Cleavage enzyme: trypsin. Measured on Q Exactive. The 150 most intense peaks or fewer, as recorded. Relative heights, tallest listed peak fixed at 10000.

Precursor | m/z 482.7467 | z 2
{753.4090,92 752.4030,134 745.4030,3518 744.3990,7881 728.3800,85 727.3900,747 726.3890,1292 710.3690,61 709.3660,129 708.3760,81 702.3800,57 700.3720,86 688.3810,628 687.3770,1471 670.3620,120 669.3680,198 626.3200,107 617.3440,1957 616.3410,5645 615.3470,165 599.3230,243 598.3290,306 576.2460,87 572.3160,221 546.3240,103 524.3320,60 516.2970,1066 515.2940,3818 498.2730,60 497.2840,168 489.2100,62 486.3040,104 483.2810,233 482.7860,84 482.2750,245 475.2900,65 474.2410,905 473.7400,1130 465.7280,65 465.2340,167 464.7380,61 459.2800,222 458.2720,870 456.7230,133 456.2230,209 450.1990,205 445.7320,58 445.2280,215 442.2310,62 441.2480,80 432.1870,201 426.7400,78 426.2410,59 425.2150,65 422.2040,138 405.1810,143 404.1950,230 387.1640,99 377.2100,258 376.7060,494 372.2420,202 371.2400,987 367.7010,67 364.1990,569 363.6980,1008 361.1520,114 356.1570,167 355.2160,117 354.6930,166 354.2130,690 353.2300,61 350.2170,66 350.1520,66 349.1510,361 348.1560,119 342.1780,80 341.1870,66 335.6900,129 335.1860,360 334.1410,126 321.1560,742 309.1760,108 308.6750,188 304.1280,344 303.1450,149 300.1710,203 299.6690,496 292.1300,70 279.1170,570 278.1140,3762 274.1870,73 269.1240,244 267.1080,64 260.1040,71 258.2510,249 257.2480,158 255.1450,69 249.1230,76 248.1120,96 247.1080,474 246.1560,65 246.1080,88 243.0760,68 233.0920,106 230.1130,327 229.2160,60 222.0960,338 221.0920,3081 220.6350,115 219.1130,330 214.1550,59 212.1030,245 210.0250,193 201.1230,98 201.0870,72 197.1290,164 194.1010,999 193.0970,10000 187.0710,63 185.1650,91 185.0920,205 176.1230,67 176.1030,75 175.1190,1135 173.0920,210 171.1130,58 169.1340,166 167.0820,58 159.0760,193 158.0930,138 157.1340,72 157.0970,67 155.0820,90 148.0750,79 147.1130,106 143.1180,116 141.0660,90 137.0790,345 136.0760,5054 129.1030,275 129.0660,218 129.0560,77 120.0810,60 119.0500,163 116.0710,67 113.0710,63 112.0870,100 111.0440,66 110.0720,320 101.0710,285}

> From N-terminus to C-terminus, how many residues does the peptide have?
Residue count: 10.

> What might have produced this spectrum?
1. GYGATGSPVR | 0.99

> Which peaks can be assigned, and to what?
a(2) (193.10), y(8) (744.40), y(6) (616.34), imm Y (136.08), y(5) (515.29), b(3) (278.11), y(8) isotope (745.40), b(2) (221.09), y(6) isotope (617.34), y(7) (687.38), y(8)-H2O (726.39), y(1) (175.12), precursor-H2O(2+) (473.74), y(5) isotope (516.30), y(8)-H2O(2+) (363.70), a(2) isotope (194.10), y(3) (371.24), precursor-H2O(2+) isotope (474.24), y(4) (458.27), y(8)-H2O isotope (727.39), a(4) (321.16), y(3)-NH3 (354.21), y(7) isotope (688.38), b(3) isotope (279.12), y(8)-H2O(2+) isotope (364.20), y(6)-H2O(2+) (299.67), b(4) (349.15), y(7)-H2O(2+) (335.19), imm Y isotope (137.08), b(2) isotope (222.10), int(GAT) (230.11), y(6)-H2O (598.33), int(GA-CO) (101.07), int(GAT-H2O) (212.10), y(4) isotope (459.28), int(GA) (129.07), y(9)-H2O(2+) (445.23), int(AT) (173.09), b(5) (450.20), int(SP) (185.09), y(6)-H2O(2+) isotope (300.17), y(3) isotope (372.24), b(5)-H2O (432.19), y(7)-H2O (669.37), int(TG) (159.08), y(6)(2+) (308.68), y(5)-H2O (497.28), int(PV-CO) (169.13), int(PV) (197.13), a(5) (422.20), y(1)-NH3 (158.09), y(7)-H2O(2+) isotope (335.69), y(3)-NH3 isotope (355.22), y(6)(2+) isotope (309.18), imm R-NH3 (112.09), int(TG-H2O) (141.07), int(AT-H2O) (155.08), int(TGS) (246.11), b(7)-H2O (576.25), y(4)-NH3 (441.25), y(2) (274.19), b(3)-H2O (260.10), int(YGA) (292.13), int(SP-CO) (157.10), y(1) isotope (176.12), b(4) isotope (350.15), b(6)-H2O (489.21), y(3)-H2O (353.23), int(SP-H2O) (167.08), y(9)-H2O(2+) isotope (445.73)

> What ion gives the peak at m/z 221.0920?
m/z 221.0920, ion b(2), the first 2 residues (GY), charge 1+.